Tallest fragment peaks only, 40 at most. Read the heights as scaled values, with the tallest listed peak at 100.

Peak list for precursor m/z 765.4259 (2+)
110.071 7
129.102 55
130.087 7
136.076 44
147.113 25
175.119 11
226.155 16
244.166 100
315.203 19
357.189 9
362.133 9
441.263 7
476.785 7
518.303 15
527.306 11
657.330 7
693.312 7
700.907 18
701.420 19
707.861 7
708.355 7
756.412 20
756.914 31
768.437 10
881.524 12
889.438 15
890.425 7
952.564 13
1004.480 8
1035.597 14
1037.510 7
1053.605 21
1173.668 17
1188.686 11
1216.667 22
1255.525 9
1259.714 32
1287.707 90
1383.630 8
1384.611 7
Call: EARPGSYPVLVVSR (tentative, 60%); none of these (tentative, 40%)
Peaks accounted for: 136.076 [immonium Y]; 175.119 [y_1]; 357.189 [b_3]; 700.907 [y_13++]; 756.412 [prec-H2O++]; 756.914 [prec-NH3++]; 1173.668 [y_11]

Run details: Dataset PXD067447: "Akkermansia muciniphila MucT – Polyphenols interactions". Source organism: Akkermansia muciniphila ATCC BAA-835. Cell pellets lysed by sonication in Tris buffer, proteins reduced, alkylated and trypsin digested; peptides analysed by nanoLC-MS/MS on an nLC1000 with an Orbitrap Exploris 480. Recorded for this sample: strain: MucT (ATCC BAA-835); material: cells; medium: basal medium; treatment: vehicle control; time: 12 h. Digestion enzyme: trypsin. Instrument and fragmentation method: Orbitrap Exploris 480, HCD.